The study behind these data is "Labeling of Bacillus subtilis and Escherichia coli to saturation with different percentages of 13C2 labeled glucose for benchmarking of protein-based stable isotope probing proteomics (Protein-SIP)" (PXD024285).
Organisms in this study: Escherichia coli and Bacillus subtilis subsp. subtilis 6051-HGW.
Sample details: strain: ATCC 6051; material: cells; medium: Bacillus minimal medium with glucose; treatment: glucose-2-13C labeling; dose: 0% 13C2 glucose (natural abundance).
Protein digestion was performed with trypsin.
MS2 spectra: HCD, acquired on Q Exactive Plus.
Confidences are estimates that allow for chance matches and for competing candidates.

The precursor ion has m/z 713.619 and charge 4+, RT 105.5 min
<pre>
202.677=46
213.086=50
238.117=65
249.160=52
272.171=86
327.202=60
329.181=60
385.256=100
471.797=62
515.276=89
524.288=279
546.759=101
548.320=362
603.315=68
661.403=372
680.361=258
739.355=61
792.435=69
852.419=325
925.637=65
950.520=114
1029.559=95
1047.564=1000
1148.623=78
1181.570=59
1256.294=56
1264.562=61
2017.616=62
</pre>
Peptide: GDPPKEDLPDAEIVNLTPGTMLYLPR
Reliability: very likely, 90%
Modifications: none
Formula: C127H203N31O41S
Calculated monoisotopic mass: 2850.4473 Da
Share of listed intensity explained: 83%
Backbone bonds with an ion: 10 of 25
From protein: Uncharacterized protein YxbC (yxbC, P46327)
Organism: Bacillus subtilis
Observed mass: 2850.447 Da
Order not fixed by the main ion series: G1-L8, P9-E12, I13-L16, G19-T20, P25-R26
Peak labels: 213.086 int. DP, 272.171 y2+, 327.202 int. IVN, 329.181 int. NLT, 385.256 y3+, 515.276 y9-H2O++, 524.288 y9++, 548.320 y4+, 661.403 y5+, 680.361 int. PPKEDL, 792.435 y6+, 852.419 b8+, 950.520 y8+, 1029.559 y9-H2O+, 1047.564 y9+, 1148.623 y10+, 1264.562 b12+